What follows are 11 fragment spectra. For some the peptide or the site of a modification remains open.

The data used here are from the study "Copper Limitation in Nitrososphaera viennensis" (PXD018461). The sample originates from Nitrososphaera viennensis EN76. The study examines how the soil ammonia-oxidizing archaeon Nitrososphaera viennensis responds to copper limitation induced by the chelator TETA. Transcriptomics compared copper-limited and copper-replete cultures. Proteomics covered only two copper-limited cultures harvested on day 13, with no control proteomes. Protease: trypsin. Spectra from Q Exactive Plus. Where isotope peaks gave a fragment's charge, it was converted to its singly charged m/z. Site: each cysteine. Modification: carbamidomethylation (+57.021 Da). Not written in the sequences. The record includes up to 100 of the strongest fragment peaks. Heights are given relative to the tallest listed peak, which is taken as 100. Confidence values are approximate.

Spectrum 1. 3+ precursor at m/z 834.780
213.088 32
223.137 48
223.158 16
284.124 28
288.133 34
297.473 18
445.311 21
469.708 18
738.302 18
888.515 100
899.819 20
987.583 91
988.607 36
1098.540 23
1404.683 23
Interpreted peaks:
445.31 y4
223.16 y4++
888.52 y9
987.58 y10
284.12 b3
213.09 int(PD)
Assignment: APDPSANPYLAFSAIVSAGLDGIKK
Match confidence: 0.60
Precursor neutral mass: 2501.318 Da

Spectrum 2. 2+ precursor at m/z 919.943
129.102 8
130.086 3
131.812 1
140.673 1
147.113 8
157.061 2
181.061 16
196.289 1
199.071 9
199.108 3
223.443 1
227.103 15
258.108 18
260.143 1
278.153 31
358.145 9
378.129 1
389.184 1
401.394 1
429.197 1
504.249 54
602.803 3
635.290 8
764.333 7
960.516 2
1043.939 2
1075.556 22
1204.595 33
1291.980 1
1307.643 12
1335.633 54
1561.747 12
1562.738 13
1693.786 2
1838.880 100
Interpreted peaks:
147.11 y1
278.15 y2
504.25 y4
635.29 y5
764.33 y6
1075.56 b10
1204.60 b11
602.80 b11++
1335.63 b12
1561.75 b14
129.10 y1-H2O
130.09 y1-NH3
260.14 y2-H2O
389.18 y3-H2O
1307.64 a12
1838.88 p
199.11 int(PE-CO)
227.10 int(PE)
358.15 int(EMP)
429.20 int(LADE)
1562.74 b14 isotope
Assignment: IGNSRFTLADEMPEMK
Match confidence: 0.90
Intensity explained: 87% | Species: Nitrososphaera viennensis | Precursor neutral mass: 1837.871 Da

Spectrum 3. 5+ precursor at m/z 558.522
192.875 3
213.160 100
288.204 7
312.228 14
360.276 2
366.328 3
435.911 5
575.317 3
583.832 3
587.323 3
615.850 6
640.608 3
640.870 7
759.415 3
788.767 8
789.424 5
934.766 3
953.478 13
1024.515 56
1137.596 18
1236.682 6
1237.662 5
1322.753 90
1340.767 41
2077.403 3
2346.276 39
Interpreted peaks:
1340.77 y11
788.77 y21+++
213.16 b2
312.23 b3
1322.75 y11-H2O
2346.28 y21-H2O
Assignment: VIVIAATNRPNAIDPALRRPGRFDR
Match confidence: 0.60
Precursor neutral mass: 2787.574 Da

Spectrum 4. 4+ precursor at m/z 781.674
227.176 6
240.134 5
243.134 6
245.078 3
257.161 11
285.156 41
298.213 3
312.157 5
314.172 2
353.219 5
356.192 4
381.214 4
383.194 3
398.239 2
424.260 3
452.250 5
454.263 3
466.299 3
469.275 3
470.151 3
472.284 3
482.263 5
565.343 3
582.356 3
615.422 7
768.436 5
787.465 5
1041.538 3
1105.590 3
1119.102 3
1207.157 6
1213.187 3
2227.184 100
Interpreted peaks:
615.42 y6
787.47 y8
2227.18 y21
1207.16 y23++
285.16 b3
398.24 b4
469.28 b5
582.36 b6
1105.59 y21-NH3++
381.21 b4-NH3
452.25 b5-NH3
565.34 b6-NH3
257.16 a3
227.18 int(IL)
243.13 int(LE)
298.21 int(ILA)
312.16 int(VPD)
314.17 int(ALE)
Assignment: GNILALESVPDGTLVCNIEKNVGDGGKLIK
Match confidence: 0.90
Intensity explained: 81% | Species: Nitrososphaera viennensis | Precursor neutral mass: 3122.667 Da

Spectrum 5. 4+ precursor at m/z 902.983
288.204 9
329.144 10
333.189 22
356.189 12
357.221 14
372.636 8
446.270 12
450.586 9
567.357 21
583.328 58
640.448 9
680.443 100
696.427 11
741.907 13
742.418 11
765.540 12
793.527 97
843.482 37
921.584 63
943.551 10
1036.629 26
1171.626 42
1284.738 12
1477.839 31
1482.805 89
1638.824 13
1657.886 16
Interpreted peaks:
333.19 y3
446.27 y4
583.33 y5
696.43 y6
843.48 y7
1171.63 y10
1482.81 y13
741.91 y13++
357.22 b3
567.36 b5
680.44 b6
793.53 b7
921.58 b8
1477.84 b13
329.14 int(AEQ)
356.19 int(LQN)
Assignment: RSLPILLQNIEAEQAEFSSPTLNDVFIHLTGR
Match confidence: 0.90
Intensity explained: 82% | Species: Nitrososphaera viennensis | Precursor neutral mass: 3607.903 Da

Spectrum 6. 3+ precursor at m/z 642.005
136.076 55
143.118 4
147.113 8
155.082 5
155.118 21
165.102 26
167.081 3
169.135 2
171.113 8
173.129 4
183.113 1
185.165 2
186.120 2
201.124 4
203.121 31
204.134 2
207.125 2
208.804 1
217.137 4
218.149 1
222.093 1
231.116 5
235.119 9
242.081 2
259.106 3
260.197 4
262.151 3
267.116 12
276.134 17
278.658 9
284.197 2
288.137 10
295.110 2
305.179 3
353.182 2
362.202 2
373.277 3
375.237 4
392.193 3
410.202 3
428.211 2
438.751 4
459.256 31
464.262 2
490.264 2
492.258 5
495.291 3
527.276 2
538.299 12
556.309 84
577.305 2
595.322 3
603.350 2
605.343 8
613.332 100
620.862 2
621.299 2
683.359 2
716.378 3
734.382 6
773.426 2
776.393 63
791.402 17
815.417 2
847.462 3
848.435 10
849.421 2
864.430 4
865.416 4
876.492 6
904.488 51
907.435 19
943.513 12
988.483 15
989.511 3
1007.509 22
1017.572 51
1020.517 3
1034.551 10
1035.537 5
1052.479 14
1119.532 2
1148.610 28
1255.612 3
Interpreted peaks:
147.11 y1
204.13 y2
305.18 y3
362.20 y4
459.26 y5
556.31 y6
278.66 y6++
613.33 y7
776.39 y8
907.44 y9
1020.52 y10
171.11 b2
284.20 b3
734.38 b7
791.40 b8
904.49 b9
1017.57 b10
1148.61 b11
538.30 y6-H2O
595.32 y7-H2O
716.38 b7-H2O
143.12 a2
876.49 a9
155.08 int(GP)
207.13 int(PH-CO)
235.12 int(PH)
267.12 int(MY-CO)
295.11 int(MY)
353.18 int(PPGT)
410.20 int(PPGTG)
492.26 int(PHSGI)
605.34 int(PHSGIL)
136.08 imm. Y
Assignment: LGIEPHSGILMYGPPGTGK
Match confidence: 0.99
Intensity explained: 68% | Species: Nitrososphaera viennensis | Precursor neutral mass: 1922.993 Da

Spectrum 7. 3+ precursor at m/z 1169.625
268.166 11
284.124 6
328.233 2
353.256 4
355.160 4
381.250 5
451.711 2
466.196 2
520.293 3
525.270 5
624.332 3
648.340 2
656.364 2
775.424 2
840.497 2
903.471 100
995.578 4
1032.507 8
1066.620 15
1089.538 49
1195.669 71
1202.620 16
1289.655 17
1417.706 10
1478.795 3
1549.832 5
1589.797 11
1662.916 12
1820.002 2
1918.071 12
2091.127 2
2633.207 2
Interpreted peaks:
520.29 y4
648.34 y5
903.47 y8
1032.51 y9
1089.54 y10
1202.62 y11
1289.66 y12
1417.71 y13
1589.80 y15
995.58 b9
1066.62 b10
1195.67 b11
1478.80 b14
1549.83 b15
775.42 b15++
1662.92 b16
1918.07 b19
284.12 int(EPG)
355.16 int(AEPG)
525.27 int(PGEAIG)
Assignment: VLDLVDRALAEPGEAIGVVTAQSIGEPGTQMTLR
Match confidence: 0.90
Intensity explained: 90% | Species: Nitrososphaera viennensis | Precursor neutral mass: 3505.853 Da

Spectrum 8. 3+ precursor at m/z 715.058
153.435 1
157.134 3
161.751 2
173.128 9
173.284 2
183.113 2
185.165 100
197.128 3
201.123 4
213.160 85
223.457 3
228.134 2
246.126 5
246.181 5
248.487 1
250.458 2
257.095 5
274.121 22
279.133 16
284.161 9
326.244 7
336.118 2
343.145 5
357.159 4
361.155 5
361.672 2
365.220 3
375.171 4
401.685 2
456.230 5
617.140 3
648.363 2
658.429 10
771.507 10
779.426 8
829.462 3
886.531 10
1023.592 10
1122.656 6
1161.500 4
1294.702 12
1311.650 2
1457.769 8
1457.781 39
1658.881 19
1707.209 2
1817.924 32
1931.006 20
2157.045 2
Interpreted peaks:
246.18 y2
658.43 y6
771.51 y7
886.53 y8
1023.59 y9
1122.66 y10
1294.70 y12
1457.77 y13
829.46 y15++
1817.92 y16
1931.01 y17
213.16 b2
326.24 b3
185.17 a2
173.13 int(TV-CO)
183.11 int(TV-H2O)
201.12 int(TV)
228.13 int(NL)
246.13 int(LC-CO)
274.12 int(LC)
336.12 int(YGD)
343.15 int(CTV-H2O)
357.16 int(LCT-H2O)
361.16 int(CTV)
375.17 int(LCT)
Assignment: LVLCTVYGDVHDIGKNLVK
Match confidence: 0.99
Intensity explained: 73% | Species: Nitrososphaera viennensis | Precursor neutral mass: 2142.152 Da

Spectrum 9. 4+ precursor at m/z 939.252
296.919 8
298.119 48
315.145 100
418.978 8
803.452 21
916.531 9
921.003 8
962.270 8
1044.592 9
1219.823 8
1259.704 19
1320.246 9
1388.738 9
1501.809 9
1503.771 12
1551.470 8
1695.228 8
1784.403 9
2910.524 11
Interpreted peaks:
803.45 y7
916.53 y8
1044.59 y10
1388.74 y13
1501.81 y14
315.15 b2
298.12 b2-NH3
Assignment: WQPTSAAVVKDGKDESEIVLVIETNGALTAEEILK
Match confidence: 0.60
Precursor neutral mass: 3752.979 Da

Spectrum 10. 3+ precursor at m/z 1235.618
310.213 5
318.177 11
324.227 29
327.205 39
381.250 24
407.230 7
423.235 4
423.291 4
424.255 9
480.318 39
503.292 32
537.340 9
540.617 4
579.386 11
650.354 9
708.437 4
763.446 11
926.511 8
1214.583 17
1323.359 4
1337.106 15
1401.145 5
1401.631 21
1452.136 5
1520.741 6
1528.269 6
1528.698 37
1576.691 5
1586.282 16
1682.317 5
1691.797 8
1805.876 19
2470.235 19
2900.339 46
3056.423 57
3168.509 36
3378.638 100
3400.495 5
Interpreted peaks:
318.18 y4
503.29 y6
763.45 y8
926.51 y9
3168.51 y28
3378.64 y30
327.21 b3
424.26 b4
537.34 b5
407.23 b4-NH3
310.21 int(VPI)
324.23 int(PII)
381.25 int(PIIG)
480.32 int(PIIGV)
579.39 int(PIIGVV)
Assignment: LNVPIIGVVENMSFLNCPHCNEQIYLFGKGGGK
Match confidence: 0.90
Intensity explained: 54% | Species: Nitrososphaera viennensis | Precursor neutral mass: 3703.832 Da

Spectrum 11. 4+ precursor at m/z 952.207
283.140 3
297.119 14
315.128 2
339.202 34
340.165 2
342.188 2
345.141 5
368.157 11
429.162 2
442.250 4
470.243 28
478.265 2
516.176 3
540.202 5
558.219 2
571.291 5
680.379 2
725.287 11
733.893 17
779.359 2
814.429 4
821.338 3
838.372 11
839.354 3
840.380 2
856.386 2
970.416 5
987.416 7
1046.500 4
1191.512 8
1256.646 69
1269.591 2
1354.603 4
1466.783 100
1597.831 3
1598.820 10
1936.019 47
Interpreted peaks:
478.27 y4
814.43 y7
1046.50 y9
1256.65 y11
1466.78 y13
733.89 y13++
1597.83 y14
1936.02 y17
315.13 b3
558.22 b6
856.39 b9
987.42 b10
1191.51 b12
571.29 y10-H2O++
297.12 b3-H2O
368.16 b4-H2O
540.20 b6-H2O
725.29 b8-H2O
838.37 b9-H2O
839.35 b9-NH3
339.20 int(PQL)
345.14 int(TNE)
470.24 int(PQLM)
680.38 int(PQLMPL)
Assignment: EQGAGDQGLMFGYATNETPQLMPLPITMAHQLSMK
Match confidence: 0.90
Intensity explained: 90% | Species: Nitrososphaera viennensis | Precursor neutral mass: 3804.799 Da